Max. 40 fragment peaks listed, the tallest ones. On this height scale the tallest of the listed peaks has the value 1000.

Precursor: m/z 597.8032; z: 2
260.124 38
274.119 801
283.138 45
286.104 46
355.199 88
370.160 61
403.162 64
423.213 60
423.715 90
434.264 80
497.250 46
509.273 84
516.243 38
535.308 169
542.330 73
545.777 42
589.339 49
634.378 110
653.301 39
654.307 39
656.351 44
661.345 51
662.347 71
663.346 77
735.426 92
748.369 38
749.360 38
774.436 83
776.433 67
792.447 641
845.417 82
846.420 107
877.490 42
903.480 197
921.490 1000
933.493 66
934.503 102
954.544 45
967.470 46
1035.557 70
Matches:
#1 SWEGTVTSVTK: 0.99
Modifications: none
Molecular formula: C52H83N13O19
Matched intensity: 65%
Cleavages seen: 6 of 10
Protein match: Lipoprotein (MXAN_1539, Q1DC33)
Residues: 295-305
Neutral mass: 1193.592 Da
Order not fixed by the main ion series: S1-W2, S8-K11
Fragment matches: 921.490 -> y9+ | 274.119 -> b2+ | 792.447 -> y8+ | 903.480 -> y9-H2O+ | 535.308 -> y5+ | 634.378 -> y6+ | 735.426 -> y7+ | 774.436 -> y8-H2O+ | 434.264 -> y4+ | 403.162 -> b3+ | 545.777 -> y10-NH3++

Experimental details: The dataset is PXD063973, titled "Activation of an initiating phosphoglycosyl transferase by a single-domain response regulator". The sample was sourced from Myxococcus xanthus DK 1622. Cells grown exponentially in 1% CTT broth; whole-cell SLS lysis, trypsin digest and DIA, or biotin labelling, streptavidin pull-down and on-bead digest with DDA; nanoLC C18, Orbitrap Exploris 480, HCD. The sample: strain: DK1622 background; material: cells. The proteins underwent trypsin digestion. Measured on Orbitrap Exploris 480 (HCD).